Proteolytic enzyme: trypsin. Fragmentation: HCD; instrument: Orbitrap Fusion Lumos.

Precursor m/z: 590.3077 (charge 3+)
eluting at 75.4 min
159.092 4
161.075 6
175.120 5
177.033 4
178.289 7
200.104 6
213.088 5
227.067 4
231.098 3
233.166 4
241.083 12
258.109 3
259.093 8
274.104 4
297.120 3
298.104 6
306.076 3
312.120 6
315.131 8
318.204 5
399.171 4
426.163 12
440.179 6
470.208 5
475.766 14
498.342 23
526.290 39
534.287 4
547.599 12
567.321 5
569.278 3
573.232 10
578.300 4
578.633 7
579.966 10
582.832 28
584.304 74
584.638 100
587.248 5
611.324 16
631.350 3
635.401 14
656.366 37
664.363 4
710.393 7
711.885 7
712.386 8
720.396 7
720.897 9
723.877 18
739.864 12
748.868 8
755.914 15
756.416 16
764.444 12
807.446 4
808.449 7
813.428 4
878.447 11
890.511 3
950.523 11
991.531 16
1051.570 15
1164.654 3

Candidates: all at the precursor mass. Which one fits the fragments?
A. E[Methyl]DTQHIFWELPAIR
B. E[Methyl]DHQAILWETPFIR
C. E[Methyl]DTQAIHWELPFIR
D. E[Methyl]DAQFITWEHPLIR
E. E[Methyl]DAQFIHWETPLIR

Answer: D
b and y ions with a match: 4 for A, 4 for B, 4 for C, 16 for D and 11 for E.

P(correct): 85%
Competing matches: ED[Methyl]AQFITWEHPLIR (prob. 5%)
Explained peaks for the leading candidate: 175.120 is y1; 498.342 is y4; 635.401 is y5; 318.204 is y5²⁺; 764.444 is y6; 950.523 is y7; 475.766 is y7²⁺; 1051.570 is y8; 526.290 is y8²⁺; 1164.654 is y9; 582.832 is y9²⁺; 656.366 is y10²⁺; 720.396 is y11²⁺; 755.914 is y12²⁺; 813.428 is y13²⁺; 259.093 is b2; 711.885 is y11-NH3²⁺; 241.083 is b2-H2O; 312.120 is b3-H2O; 440.179 is b4-H2O; 587.248 is b5-H2O; 231.098 is a2; 584.304 is precursor-H2O³⁺; 200.104 is internal-AQ; 315.131 is internal-DAQ; 159.092 is imm(W); 584.638 is precursor-H2O³⁺ isotope; 712.386 is y11-NH3²⁺ isotope; 720.897 is y11²⁺ isotope; 756.416 is y12²⁺ isotope